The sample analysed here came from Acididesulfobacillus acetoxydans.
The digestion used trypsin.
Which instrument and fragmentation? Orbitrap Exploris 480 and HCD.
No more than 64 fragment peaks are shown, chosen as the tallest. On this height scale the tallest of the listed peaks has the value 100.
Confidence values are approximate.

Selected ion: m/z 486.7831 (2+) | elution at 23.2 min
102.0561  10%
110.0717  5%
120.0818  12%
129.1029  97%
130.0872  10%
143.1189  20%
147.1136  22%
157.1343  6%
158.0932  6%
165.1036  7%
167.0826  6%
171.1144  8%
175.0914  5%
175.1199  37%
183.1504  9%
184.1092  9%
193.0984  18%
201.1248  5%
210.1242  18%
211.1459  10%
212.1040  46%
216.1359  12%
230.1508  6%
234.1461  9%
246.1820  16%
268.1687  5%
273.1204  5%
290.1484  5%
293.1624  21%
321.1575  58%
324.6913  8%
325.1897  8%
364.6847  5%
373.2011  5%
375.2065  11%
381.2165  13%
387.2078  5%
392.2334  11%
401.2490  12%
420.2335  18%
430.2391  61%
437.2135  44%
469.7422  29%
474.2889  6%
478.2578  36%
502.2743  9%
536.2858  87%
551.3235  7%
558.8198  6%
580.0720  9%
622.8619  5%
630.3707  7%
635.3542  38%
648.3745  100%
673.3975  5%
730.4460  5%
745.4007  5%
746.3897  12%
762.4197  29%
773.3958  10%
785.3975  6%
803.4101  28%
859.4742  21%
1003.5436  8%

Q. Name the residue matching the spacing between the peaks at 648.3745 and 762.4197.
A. The gap equals 114.0452 and corresponds to asparagine (N), which has a residue mass of 114.0429.

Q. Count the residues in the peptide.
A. Number of residues: 9.

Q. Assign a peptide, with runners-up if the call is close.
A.
#1 LPNPGIFSK (0.99)

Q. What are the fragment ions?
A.
- 147.1136: y(1) +K
- 234.1461: y(2) +S
- 381.2165: y(3) +F
- 551.3235: y(5) +GI
- 648.3745: y(6) +P
- 324.6913: y(6)++
- 762.4197: y(7) +N
- 859.4742: y(8) +P
- 430.2391: y(8)++
- 211.1459: b(2) +LP
- 325.1897: b(3) +N
- 129.1029: y(1)-H2O
- 130.0872: y(1)-NH3
- 216.1359: y(2)-H2O
- 630.3707: y(6)-H2O
- 745.4007: y(7)-NH3
- 373.2011: y(7)-NH3++
- 183.1504: a(2)
- 268.1687: PGI internal
- 120.0818: imm(F)

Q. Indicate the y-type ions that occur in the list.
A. y1, y2, y3, y5, y6, y7 and y8.

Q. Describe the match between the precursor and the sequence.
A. Theoretical m/z 486.7793; mass error +7.8 ppm.